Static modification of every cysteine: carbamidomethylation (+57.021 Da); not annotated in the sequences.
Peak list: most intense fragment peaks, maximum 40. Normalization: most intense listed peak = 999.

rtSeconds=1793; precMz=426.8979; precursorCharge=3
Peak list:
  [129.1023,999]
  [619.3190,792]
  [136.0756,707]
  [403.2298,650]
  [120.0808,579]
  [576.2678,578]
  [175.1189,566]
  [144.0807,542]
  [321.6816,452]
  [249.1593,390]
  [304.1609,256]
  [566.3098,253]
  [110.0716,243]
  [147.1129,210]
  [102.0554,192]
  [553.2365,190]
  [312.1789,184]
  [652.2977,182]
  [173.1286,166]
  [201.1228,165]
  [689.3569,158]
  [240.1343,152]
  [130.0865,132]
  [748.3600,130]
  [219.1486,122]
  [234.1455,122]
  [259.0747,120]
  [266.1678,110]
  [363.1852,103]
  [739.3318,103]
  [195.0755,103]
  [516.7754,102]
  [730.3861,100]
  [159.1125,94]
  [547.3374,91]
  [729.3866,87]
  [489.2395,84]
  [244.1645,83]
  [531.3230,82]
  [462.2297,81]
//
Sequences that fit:
* FVRTDEKVER (very high)
Formula: C55H91N17O18
Calculated mass: 1277.6728 Da
Precursor mass error: -0.7 ppm
Explained intensity: 41%
Bond coverage: 7 of 9
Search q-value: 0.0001
Protein's organism: Mus musculus
Observed mass: 1277.672 Da
Residues the ladder does not order: R3-D5
Fragment matches: immonium E at 102.0554, immonium F at 120.0808, y1 at 175.1189, a2 at 219.1486, y4^2+ at 266.1678, y2 at 304.1609, y5-H2O^2+ at 321.6816, y3 at 403.2298, y8^2+ at 516.7754, y4 at 531.3230, y9^2+ at 566.3098, b5 at 619.3190, b6 at 748.3600

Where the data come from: The sample material stems from Mus musculus. Conditions of this sample: genotype: wild type; material: lung; extract: integral membrane fraction (carbonate-extracted); time: adult. Digestion of the proteins employed trypsin.